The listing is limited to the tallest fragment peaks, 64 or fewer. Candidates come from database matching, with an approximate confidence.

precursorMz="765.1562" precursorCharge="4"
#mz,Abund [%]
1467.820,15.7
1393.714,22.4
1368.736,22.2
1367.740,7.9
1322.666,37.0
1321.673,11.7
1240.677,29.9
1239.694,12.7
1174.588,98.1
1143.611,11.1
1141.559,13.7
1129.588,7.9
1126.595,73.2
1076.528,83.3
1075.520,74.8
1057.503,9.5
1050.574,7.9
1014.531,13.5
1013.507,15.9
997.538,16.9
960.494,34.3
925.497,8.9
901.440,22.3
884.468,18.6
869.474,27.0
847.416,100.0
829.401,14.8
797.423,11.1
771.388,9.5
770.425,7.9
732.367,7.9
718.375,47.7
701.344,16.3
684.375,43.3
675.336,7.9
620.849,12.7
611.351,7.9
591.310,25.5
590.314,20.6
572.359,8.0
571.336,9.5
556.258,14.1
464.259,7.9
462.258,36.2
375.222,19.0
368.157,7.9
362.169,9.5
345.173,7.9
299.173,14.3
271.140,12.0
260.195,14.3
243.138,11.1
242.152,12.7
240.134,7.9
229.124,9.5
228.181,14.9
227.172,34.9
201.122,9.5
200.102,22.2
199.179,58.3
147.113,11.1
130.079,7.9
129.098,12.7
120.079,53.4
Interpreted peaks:
imm(F)	120.079
y1	147.113
a2	199.179
int. AQ	200.102
int. LS	201.122
b2	227.172
y2	260.195
int. AQA	271.140
int. SEK	345.173
int. FVD	362.169
y3	375.222
y4	462.258
int. PSELE	556.258
b5	571.336
y5	590.314
b11-H2O^2+	611.351
b12^2+	684.375
y6-NH3	701.344
y6	718.375
y7-H2O	829.401
y7	847.416
b8	884.468
y16-NH3^2+	901.440
y8	960.494
b9	997.538
y9-H2O	1057.503
y9	1075.520
y9 iso1	1076.528
b10	1126.595
y10	1174.588
b11	1239.694
y11	1321.673
b12	1367.740
Peptide: ILSEKPSELELQVAQAFVDLEQQSDLK
Probability correct: 99%
Modifications: none
Elemental formula: C135H221N33O47
Monoisotopic mass: 3056.5918 Da
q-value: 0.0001
Observed mass: 3056.596 Da
Residues the ladder does not order: S3-K5, P6-E8, V13-A16

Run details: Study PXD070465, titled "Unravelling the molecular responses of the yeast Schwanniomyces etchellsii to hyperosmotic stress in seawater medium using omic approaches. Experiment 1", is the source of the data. Schwanniomyces etchellsii was grown in freshwater-based (YPD) or seawater-based (SW-YPD) medium and sampled at different growth stages. Proteomes were compared to find molecular features behind its halotolerance. Proteins were subjected to digestion with trypsin. Instrument = TripleTOF 6600+.